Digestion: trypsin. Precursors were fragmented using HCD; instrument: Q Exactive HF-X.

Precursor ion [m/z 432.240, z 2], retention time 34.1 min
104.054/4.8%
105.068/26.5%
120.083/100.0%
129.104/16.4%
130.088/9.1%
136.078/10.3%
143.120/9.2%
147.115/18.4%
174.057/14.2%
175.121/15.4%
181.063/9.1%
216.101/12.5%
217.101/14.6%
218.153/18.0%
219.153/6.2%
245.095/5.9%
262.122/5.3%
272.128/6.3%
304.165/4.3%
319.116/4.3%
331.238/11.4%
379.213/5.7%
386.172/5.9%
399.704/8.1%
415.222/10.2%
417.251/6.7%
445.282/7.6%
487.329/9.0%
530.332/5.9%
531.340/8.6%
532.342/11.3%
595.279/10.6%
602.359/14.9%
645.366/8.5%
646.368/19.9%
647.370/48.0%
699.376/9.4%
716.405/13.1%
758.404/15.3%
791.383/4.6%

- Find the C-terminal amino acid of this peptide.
  K, that is, lysine.

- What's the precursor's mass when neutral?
  A neutral mass of 862.465 Da follows from (m/z − 1.00728) × 2.

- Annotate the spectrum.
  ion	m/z
y1+	147.115
y2+	218.153
y3+	331.238
y5+	487.329
y6+	602.359
y7+	716.405
b2+	262.122
y1-H2O+	129.104
y1-NH3+	130.088
y7-NH3+	699.376
b2-NH3+	245.095
internal-DGV	272.128
internal-NDGV	386.172
imm F	120.083

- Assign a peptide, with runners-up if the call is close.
  * FNDGVIAK 99%

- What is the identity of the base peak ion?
  The identity of the m/z 120.083 peak is imm F: the immonium ion of phenylalanine.

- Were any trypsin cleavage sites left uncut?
  Zero missed sites.

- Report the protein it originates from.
  DegV family protein (KII88_07730, A0AB35G0E2, Leuconostoc gelidum), residues 214 to 221 (shared; other genes: 2).